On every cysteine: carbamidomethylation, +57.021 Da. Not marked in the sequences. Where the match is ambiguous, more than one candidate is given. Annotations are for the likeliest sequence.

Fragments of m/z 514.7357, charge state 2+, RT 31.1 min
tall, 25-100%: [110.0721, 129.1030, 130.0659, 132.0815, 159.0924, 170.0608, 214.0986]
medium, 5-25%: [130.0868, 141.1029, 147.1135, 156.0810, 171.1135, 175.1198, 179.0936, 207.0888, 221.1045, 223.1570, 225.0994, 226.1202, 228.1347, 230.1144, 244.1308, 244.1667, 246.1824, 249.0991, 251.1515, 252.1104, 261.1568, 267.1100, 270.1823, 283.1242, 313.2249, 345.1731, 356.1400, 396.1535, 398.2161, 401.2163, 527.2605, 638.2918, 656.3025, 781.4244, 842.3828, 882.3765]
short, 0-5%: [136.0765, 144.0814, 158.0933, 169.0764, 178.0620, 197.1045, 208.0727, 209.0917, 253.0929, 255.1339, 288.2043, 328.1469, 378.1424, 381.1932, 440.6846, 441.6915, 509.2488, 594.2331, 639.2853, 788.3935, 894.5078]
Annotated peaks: immonium H at 110.0721, y1-H2O at 129.1030, y1-NH3 at 130.0868, y1 at 147.1135, immonium W at 159.0924, y2-NH3 at 244.1308, internal EH-H2O at 249.0991, internal HN at 252.1104, y2 at 261.1568, internal EH at 267.1100, a2 at 345.1731, internal EEH-H2O at 378.1424, y3-NH3 at 381.1932, internal EEH at 396.1535, y3 at 398.2161, y4-H2O at 509.2488, y4 at 527.2605, y5-H2O at 638.2918, y5 at 656.3025, y6 at 842.3828
Suggested sequence: WWEEHNK (prob. 0.99)
Monoisotopic mass: 1027.4512 Da
Intensity explained: 48%
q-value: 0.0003
Order not shown by the fragments: none

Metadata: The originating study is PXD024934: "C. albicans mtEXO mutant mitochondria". Source organism: Candida albicans. Sample details: material: isolated mitochondria; extract: FASP trypsin digest. The enzyme used for digestion was trypsin. Spectra from LTQ Orbitrap Elite, fragmentation method HCD.